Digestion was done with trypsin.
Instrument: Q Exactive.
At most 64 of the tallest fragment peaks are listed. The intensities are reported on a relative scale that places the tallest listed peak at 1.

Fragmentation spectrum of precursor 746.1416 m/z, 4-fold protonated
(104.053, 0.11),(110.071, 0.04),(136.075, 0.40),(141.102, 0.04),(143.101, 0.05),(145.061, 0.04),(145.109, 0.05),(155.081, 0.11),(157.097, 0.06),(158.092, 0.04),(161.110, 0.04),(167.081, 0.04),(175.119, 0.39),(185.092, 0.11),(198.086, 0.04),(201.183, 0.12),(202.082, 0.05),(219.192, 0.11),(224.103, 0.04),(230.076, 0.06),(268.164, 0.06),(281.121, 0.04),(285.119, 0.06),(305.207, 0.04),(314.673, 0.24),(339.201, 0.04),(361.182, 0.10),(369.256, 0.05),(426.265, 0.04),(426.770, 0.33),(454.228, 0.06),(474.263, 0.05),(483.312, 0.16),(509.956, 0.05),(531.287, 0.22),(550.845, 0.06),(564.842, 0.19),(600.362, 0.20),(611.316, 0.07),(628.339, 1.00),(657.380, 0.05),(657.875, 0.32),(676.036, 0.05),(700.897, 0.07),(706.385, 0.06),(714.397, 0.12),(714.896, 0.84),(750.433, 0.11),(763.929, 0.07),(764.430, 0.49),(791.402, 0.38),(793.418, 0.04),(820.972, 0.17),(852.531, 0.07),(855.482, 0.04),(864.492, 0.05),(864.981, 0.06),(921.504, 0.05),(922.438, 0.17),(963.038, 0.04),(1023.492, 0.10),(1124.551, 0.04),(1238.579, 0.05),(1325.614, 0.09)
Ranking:
* [+304.2054]-K[+304.2054]DLYAN[+0.9840]NVLSGGTTM[+15.9949]YPGIADR (likely)
* [+304.2054]-K[+304.2054]DLYANN[+0.9840]VLSGGTTM[+15.9949]YPGIADR (long shot)
Fragment matches (first sequence):
(104.053, 0.11) <imm(M)>,(110.071, 0.04) <?>,(136.075, 0.40) <imm(Y)>,(141.102, 0.04) <?>,(143.101, 0.05) <?>,(145.061, 0.04) <internal-SG>,(145.109, 0.05) <?>,(155.081, 0.11) <internal-PG>,(157.097, 0.06) <?>,(158.092, 0.04) <y1-NH3>,(161.110, 0.04) <?>,(167.081, 0.04) <?>,(175.119, 0.39) <y1>,(185.092, 0.11) <?>,(198.086, 0.04) <?>,(201.183, 0.12) <?>,(202.082, 0.05) <internal-SGG>,(219.192, 0.11) <?>,(224.103, 0.04) <?>,(230.076, 0.06) <internal-N[+0.9840]N>,(268.164, 0.06) <internal-PGI>,(281.121, 0.04) <?>,(285.119, 0.06) <?>,(305.207, 0.04) <?>,(314.673, 0.24) <y6^2>,(339.201, 0.04) <internal-PGIA>,(361.182, 0.10) <y3>,(369.256, 0.05) <b1^2>,(426.265, 0.04) <?>,(426.770, 0.33) <b2^2>,(454.228, 0.06) <internal-PGIAD>,(474.263, 0.05) <y4>,(483.312, 0.16) <b3^2>,(509.956, 0.05) <?>,(531.287, 0.22) <y5>,(550.845, 0.06) <?>,(564.842, 0.19) <b4^2>,(600.362, 0.20) <b5^2>,(611.316, 0.07) <y6-NH3>,(628.339, 1.00) <y6>,(657.380, 0.05) <?>,(657.875, 0.32) <b6^2>,(676.036, 0.05) <?>,(700.897, 0.07) <?>,(706.385, 0.06) <b7-NH3^2>,(714.397, 0.12) <?>,(714.896, 0.84) <b7^2>,(750.433, 0.11) <?>,(763.929, 0.07) <?>,(764.430, 0.49) <b8^2>,(791.402, 0.38) <y7>,(793.418, 0.04) <?>,(820.972, 0.17) <b9^2>,(852.531, 0.07) <b2>,(855.482, 0.04) <b10-H2O^2>,(864.492, 0.05) <b10^2>,(864.981, 0.06) <?>,(921.504, 0.05) <b12^2>,(922.438, 0.17) <?>,(963.038, 0.04) <b13-H2O^2>,(1023.492, 0.10) <?>,(1124.551, 0.04) <?>,(1238.579, 0.05) <?>,(1325.614, 0.09) <?>